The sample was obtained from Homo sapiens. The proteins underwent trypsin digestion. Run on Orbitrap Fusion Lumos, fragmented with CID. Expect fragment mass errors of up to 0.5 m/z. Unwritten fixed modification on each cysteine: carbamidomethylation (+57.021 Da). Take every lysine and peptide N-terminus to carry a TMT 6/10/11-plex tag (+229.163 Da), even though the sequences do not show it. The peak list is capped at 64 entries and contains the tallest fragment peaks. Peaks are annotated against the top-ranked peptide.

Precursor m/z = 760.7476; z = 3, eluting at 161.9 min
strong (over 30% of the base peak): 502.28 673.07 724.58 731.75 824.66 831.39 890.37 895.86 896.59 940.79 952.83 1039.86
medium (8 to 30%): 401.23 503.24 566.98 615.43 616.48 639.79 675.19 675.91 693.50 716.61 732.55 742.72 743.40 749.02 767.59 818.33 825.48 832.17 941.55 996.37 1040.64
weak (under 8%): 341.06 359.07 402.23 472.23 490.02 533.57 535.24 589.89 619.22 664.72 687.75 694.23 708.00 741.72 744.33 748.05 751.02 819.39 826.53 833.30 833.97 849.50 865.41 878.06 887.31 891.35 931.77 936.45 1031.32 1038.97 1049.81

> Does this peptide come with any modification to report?
The answer is no.

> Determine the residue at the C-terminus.
Arginine, written R.

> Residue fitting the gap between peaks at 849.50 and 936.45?
gap=86.95; residue=serine (S); residue mass=87.03

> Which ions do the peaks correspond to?
* 890.37 = b(15)^2+
* 940.79 = b(16)^2+
* 895.86 = y(17)^2+
* 824.66 = b(14)-H2O^2+
* 502.28 = y(4)
* 673.07 = b(11)^2+
* 616.48 = b(10)^2+
* 401.23 = y(3)
* 716.61 = b(12)^2+
* 566.98 = b(9)^2+
* 503.24 = y(4) 13C
* 615.43 = y(5)
* 472.23 = b(2)-H2O
* 402.23 = y(3) 13C
* 936.45 = y(8)
* 849.50 = y(7)
* 865.41 = b(6)

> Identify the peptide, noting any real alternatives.
LFGASCPVAVLSSFLTPER (almost certain, 99%)

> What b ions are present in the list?
b6, b9, b10, b11, b12, b15 and b16.